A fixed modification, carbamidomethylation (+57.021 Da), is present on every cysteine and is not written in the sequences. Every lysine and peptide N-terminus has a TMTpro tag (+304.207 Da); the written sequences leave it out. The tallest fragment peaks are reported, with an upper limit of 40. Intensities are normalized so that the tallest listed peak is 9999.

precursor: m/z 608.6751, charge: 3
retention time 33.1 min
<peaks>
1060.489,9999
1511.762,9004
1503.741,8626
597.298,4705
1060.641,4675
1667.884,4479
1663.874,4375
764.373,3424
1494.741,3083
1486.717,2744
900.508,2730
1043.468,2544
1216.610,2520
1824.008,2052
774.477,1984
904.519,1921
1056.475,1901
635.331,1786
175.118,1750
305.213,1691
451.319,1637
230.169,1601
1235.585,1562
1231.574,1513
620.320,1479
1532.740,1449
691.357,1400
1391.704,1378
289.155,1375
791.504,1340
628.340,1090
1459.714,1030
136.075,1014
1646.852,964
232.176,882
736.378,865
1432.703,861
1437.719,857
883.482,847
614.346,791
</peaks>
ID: GSGEEPATPSRK (0.90)
Mods: only the fixed ones | Monoisotopic mass: 1823.0034 Da | Mass error: +0.0 ppm | Share of listed intensity explained: 19% | Protein match: Ran GTPase-activating protein 1 (Rangap1, P46061) | Species: Mus musculus | Residues the ladder does not order: G1-E4, P6-T8, P9-R11
Peak assignments: {"y7": 1060.641, "b5": 764.373, "precursor": 1824.008, "y4-NH3": 774.477, "b4": 635.331, "cleaved tag": 305.213, "y1": 451.319, "y4": 791.504, "a5": 736.378}

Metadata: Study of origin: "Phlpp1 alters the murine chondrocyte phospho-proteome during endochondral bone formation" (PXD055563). Organism of origin: Mus musculus. Cell lysis in SDS/TEAB, S-trap trypsin digestion, TMTpro labelling, basic pH fractionation into 12 concatenated fractions; part analysed as total proteome, rest Fe-NTA phosphopeptide enriched; nanoLC C18 120 min gradient, Orbitrap Eclipse DDA. Sample conditions: material: chondrocytes; extract: total protein (unenriched); fraction: 10. Protein digestion was performed with trypsin.